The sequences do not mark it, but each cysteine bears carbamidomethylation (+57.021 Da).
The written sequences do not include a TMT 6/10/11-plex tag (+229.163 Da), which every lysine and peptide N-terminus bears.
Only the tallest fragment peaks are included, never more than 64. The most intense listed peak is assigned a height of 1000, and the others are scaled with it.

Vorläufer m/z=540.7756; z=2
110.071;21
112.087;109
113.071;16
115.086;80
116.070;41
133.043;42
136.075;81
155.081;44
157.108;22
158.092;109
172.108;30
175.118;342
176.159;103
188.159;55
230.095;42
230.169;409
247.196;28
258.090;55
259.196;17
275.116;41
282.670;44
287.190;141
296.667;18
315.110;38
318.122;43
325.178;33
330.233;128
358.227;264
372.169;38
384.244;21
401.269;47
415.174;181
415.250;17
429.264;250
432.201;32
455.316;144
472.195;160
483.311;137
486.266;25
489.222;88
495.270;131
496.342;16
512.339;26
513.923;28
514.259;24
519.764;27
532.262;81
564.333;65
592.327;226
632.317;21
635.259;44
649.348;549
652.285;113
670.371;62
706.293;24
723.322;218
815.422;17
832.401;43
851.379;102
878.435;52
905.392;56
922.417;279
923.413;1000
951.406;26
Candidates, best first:
1. QAYGPCR | very high, 98%
Modifications: only the fixed ones
Calculated monoisotopic mass: 1079.5385 Da
Precursor error: -1.7 ppm
Bonds covered: 5 of 6
Source protein: Kazal-like domain-containing protein (NEMVEDRAFT_v1g215469, A7SPL6)
Protein positions: 23-29
Neutral mass: 1079.537 Da
Stretches of unproven order: P5-C6
Peaks accounted for:
649.35,b4
230.17,tag ion
175.12,y1
358.23,b1
429.26,b2
592.33,b3
723.32,y6
415.17,y3-NH3
472.20,y4-NH3
330.23,a1
652.29,y5
112.09,imm(R-NH3)
158.09,y1-NH3
489.22,y4
532.26,precursor-NH3^2
136.08,imm(Y)
564.33,a3
258.09,PC internal
401.27,a2
155.08,GP internal
635.26,y5-NH3
318.12,y2-NH3
133.04,imm(C(cam))
230.10,PC-CO internal
315.11,GPC internal
432.20,y3
706.29,y6-NH3
157.11,y1-H2O
632.32,b4-NH3

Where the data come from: Sample species: Nematostella vectensis. Recorded for this sample: material: decellularized mesoglea (extracellular matrix). Digestion protease: trypsin. Acquired on Q Exactive.